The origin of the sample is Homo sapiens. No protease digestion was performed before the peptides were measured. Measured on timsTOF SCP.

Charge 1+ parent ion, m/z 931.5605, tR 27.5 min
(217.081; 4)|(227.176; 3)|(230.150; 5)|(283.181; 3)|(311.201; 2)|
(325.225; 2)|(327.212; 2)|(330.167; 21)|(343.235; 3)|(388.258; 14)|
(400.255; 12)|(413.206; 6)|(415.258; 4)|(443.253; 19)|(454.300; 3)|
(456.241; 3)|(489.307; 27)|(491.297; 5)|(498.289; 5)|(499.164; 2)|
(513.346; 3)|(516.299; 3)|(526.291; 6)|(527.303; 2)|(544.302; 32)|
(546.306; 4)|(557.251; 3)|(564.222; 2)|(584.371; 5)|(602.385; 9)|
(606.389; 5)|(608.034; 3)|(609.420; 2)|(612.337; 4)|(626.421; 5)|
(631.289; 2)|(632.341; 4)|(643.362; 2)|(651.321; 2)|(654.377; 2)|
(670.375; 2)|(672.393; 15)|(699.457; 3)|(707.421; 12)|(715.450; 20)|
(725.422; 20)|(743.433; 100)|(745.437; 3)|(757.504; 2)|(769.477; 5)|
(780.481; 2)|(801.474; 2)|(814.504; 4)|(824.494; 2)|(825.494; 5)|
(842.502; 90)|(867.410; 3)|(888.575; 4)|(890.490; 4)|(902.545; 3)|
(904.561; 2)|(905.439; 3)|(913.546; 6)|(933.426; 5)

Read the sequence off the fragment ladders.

Precursor (1+) at m/z 931.5605: neutral mass 930.553 Da.

y ions read from the C-terminal end; the starting point is water plus a proton (19.018):
y 388.258: +369.240 = an unresolved gap
y 489.307: +101.049 = T
y 602.385: +113.078 = L/I
Subtract the last y ion from the whole peptide (MH+): 329.18 = an unresolved gap

b ladder as read from the N-terminus, with a proton (1.007) as the base:
b2 217.081: +216.074 = a gap (could be C + L/I, or D + T, or E + S, in either order)
b3 330.167: +113.086 = L/I
b4 443.253: +113.086 = L/I
b5 544.302: +101.049 = T
b6 672.393: +128.091 = K
b7 743.433: +71.040 = A
b8 842.502: +99.069 = V
Delta mass, final b ion to full peptide (MH+ minus water): 71.05 = A

These singly charged ions give only part of the sequence: [216.074 Da]LLTKAVA. Mass does not tell L from I, so L stands for either.

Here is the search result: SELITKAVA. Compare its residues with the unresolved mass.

The gap of 216.074 is SE, calculated 216.075.
Its calculated mass is 930.539 Da, and the precursor gives 930.553.

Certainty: confident
Ions assigned: 217.08 -> b2; 227.18 -> internal LI; 230.15 -> internal TK; 325.23 -> internal ITK-H2O; 330.17 -> b3; 343.24 -> internal ITK; 388.26 -> y4; 400.26 -> internal TKAV; 415.26 -> a4; 443.25 -> b4; 489.31 -> y5; 516.30 -> a5; 526.29 -> b5-H2O; 527.30 -> b5-H2O 13C; 544.30 -> b5; 584.37 -> y6-H2O; 602.39 -> y6; 654.38 -> b6-H2O; 672.39 -> b6; 725.42 -> b7-H2O; 743.43 -> b7; 814.50 -> a8; 824.49 -> b8-H2O; 825.49 -> b8-NH3; 842.50 -> b8; 913.55 -> parent-H2O